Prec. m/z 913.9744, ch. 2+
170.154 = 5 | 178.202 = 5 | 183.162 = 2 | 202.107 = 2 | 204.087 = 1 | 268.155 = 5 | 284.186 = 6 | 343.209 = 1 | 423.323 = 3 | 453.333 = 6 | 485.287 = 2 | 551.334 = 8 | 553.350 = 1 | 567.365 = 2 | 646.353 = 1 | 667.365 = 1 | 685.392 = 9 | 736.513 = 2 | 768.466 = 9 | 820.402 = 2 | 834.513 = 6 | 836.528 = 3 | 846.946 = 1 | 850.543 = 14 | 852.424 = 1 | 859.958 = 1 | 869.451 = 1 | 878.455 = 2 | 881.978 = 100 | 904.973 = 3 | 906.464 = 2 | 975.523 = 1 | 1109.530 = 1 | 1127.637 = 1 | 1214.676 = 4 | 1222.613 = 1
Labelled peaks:
y8 852.424
y11 1109.530
y12 1222.613
b3 343.209
b9 975.523
b12(2+) 667.365
b16(2+) 869.451
p-CH4SO(2+) 881.978
p-H2O(2+) 904.973
Likeliest peptide: SVRVYLGAETTRSM[Oxidation]GLA
Estimated confidence: 90%
Chemical formula: C77H131N23O26S
Bonds covered: 6 of 16
Protein match: Photosystem I iron-sulfur center (psaC, Q6YXQ2)
Measured neutral mass: 1825.934 Da
Residues whose order the peaks leave open: S1-R3, V4-Y5, G7-E9, T10-R12, S13-L16

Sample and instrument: The sample comes from Physcomitrium patens. Sample conditions: material: gametophore; extract: endogenous peptides. The experiment did not involve protease digestion of the sample. Measured on Q Exactive HF (HCD).